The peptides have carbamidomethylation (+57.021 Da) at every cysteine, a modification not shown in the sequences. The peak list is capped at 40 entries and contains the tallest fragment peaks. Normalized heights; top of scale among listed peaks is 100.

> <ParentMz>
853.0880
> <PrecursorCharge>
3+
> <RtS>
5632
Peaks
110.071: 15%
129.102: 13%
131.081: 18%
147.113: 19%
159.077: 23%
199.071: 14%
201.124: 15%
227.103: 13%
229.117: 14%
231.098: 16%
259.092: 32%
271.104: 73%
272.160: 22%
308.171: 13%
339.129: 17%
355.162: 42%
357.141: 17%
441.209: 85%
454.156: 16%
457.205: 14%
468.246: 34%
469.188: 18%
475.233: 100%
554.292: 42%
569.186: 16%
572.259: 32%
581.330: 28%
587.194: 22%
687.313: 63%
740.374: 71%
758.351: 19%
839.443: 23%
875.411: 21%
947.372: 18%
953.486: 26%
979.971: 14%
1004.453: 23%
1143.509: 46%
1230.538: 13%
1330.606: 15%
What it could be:
#1 SAIPEQIISSTLSSPSSNAPDPCAK: 90%
Precursor mass error: +1.7 ppm
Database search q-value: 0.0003
Fragment annotation: 475.233 [y4] | 687.313 [y6] | 1143.509 [y11] | 355.162 [int(PEQ)] | 468.246 [int(IPEQ)] | 572.259 [y11++] | 581.330 [int(PEQII)] | 159.077 [b2] | 272.160 [b3] | 758.351 [y7] | 147.113 [y1] | 131.081 [a2] | 201.124 [y2-NH3] | 457.205 [int(PSSNA)] | 129.102 [y1-H2O] | 1230.538 [y12]

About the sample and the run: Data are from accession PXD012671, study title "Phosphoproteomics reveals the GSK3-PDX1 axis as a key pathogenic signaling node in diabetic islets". Species listed for the study: Homo sapiens and Mus musculus. Conditions of this sample: material: pancreatic islets. The protease here was trypsin. Fragmentation by HCD; spectra measured on Q Exactive.